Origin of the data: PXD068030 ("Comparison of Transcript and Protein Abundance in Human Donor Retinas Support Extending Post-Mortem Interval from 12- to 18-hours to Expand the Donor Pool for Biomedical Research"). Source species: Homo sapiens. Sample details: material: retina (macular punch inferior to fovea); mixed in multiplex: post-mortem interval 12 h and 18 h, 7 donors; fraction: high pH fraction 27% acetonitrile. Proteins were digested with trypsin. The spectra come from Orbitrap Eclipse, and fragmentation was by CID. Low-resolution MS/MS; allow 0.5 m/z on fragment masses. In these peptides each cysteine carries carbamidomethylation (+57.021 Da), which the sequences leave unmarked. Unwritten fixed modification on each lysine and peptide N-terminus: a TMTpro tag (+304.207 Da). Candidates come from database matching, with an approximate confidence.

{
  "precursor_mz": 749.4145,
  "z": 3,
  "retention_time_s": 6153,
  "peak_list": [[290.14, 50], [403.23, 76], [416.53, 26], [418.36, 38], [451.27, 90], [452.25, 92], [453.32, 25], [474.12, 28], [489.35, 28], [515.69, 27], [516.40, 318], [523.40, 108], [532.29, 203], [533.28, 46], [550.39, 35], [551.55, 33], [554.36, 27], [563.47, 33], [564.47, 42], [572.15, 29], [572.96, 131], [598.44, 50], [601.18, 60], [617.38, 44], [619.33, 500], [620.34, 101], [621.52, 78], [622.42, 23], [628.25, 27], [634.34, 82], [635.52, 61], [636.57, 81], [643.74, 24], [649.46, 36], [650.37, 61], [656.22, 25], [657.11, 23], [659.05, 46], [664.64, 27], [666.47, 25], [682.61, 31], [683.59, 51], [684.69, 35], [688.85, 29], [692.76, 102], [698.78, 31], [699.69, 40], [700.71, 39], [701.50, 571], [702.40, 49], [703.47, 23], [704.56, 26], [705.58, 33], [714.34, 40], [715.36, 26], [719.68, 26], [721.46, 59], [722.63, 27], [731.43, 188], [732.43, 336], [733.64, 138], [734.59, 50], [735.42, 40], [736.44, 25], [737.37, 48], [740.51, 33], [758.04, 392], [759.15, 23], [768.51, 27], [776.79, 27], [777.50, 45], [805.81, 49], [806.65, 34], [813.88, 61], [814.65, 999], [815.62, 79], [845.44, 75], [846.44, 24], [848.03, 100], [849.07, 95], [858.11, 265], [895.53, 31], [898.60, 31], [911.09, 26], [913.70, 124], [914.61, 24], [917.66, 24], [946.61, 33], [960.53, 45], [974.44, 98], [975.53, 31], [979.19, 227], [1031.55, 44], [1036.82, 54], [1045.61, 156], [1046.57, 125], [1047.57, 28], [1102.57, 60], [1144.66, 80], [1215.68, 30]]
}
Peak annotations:
- 290.14: y2
- 403.23: y3
- 418.36: b1
- 489.35: b2
- 516.40: b7^2+
- 532.29: y4
- 533.28: y4 M+1
- 572.96: b8^2+
- 617.38: b3
- 619.33: y5
- 620.34: y5 M+1
- 701.50: b10^2+
- 732.43: y6
- 758.04: b11^2+
- 814.65: b12^2+
- 845.44: y7
- 846.44: y7 M+1
- 858.11: b13^2+
- 913.70: b14-H2O^2+
- 960.53: b6
- 974.44: y8
- 975.53: y8 M+1
- 979.19: b15^2+
- 1031.55: b7
- 1102.57: y9
- 1144.66: b8
- 1215.68: y10
Best candidate: LAQQSQALQELISELDR
Match probability: 99%
Modifications: only the fixed ones | Chemical formula: C90[13C]7H165N25[15N]2O33 | Calculated monoisotopic mass: 2245.2239 Da | Precursor mass error: -1.0 ppm | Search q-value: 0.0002 | From protein: E3 ubiquitin-protein ligase TRIM21 (TRIM21, P19474) | Residues: 218-234 | Species: Homo sapiens | Precursor neutral mass: 2245.222 Da | Order taken from the database: Q4-Q6, D16-R17